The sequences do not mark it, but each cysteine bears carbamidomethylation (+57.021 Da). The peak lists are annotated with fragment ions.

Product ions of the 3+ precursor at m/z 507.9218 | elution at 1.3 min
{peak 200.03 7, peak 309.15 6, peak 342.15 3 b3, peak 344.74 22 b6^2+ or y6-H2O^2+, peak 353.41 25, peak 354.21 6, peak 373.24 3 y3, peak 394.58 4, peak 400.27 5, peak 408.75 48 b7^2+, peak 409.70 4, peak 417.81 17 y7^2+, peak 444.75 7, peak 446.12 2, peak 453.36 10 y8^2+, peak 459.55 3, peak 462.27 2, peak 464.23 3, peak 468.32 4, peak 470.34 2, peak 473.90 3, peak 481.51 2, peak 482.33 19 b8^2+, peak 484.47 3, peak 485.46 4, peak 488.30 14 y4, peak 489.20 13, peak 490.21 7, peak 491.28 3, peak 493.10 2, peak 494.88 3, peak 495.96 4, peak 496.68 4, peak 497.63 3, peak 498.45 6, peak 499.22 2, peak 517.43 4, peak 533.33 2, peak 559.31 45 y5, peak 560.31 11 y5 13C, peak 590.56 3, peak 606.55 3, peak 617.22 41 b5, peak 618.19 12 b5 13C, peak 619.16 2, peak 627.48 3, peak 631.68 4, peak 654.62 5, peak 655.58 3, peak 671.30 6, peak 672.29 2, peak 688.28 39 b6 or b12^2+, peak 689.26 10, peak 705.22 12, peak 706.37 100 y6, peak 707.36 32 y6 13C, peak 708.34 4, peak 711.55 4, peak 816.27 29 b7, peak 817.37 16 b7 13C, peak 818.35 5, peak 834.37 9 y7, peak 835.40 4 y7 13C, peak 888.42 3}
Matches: {"DPEFQAQFADLLK": "99%"}
Mods: none; Formula: C70H104N16O22; Mass error: -4.9 ppm; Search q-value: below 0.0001; Stretches of unproven order: D1-E3, F4-Q5, L11-K13

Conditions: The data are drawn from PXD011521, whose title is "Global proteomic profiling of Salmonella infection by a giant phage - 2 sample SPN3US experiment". The sample was digested using trypsin. Instrument = LTQ Orbitrap Velos. Low-resolution MS/MS; allow 0.5 m/z on fragment masses.